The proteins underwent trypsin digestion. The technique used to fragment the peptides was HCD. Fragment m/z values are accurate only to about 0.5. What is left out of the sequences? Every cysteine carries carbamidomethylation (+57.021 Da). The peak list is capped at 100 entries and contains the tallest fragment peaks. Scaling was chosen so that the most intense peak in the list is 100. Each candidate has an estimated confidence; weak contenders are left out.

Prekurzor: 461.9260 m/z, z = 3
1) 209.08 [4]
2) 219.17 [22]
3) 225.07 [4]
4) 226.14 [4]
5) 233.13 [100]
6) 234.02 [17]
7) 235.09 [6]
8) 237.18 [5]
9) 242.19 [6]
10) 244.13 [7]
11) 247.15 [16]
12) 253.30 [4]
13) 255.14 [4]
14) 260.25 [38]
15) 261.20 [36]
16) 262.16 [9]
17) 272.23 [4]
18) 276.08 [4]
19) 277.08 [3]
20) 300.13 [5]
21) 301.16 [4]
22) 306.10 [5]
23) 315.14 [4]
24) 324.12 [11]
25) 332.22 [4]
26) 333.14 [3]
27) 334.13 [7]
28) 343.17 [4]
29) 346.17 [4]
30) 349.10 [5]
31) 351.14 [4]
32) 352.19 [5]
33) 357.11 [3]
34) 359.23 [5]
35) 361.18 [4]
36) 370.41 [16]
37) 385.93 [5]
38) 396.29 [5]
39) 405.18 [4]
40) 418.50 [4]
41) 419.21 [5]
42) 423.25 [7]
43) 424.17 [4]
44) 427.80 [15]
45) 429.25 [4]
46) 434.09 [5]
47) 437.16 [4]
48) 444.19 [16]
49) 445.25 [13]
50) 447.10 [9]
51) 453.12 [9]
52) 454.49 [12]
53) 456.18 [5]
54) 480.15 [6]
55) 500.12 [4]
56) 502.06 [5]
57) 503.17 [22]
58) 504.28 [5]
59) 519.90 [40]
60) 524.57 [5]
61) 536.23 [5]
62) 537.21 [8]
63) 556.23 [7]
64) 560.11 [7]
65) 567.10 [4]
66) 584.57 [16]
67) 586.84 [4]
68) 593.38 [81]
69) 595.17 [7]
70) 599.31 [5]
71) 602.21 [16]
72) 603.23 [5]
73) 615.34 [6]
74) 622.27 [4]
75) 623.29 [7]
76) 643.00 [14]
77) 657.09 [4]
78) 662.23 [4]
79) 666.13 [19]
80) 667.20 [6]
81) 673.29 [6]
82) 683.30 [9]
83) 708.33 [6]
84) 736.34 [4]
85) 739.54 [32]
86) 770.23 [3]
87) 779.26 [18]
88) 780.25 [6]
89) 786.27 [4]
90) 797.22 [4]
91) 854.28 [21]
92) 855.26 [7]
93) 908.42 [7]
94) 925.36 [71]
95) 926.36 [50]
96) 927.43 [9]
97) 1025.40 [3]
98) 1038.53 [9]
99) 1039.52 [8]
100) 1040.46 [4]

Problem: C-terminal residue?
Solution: K = lysine.

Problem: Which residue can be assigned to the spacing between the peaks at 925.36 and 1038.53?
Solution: Gap: 113.17 | Match: leucine or isoleucine (L/I) | Residue mass: 113.08

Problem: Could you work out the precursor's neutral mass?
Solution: It is 1382.756 Da, since (m/z − 1.00728) × 3 gives that value.

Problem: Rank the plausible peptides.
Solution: {"VVFIADHVNELK": 0.99}

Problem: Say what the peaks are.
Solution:
247.15,y6^3
260.25,y2
346.17,b3
370.41,y6^2
427.80,y7^2
503.17,y4
504.28,y4 M+1
519.90,y9^2
593.38,y10^2
602.21,y5
603.23,y5 M+1
643.00,y11^2
854.28,y7
855.26,y7 M+1
925.36,y8
926.36,y8 M+1
1038.53,y9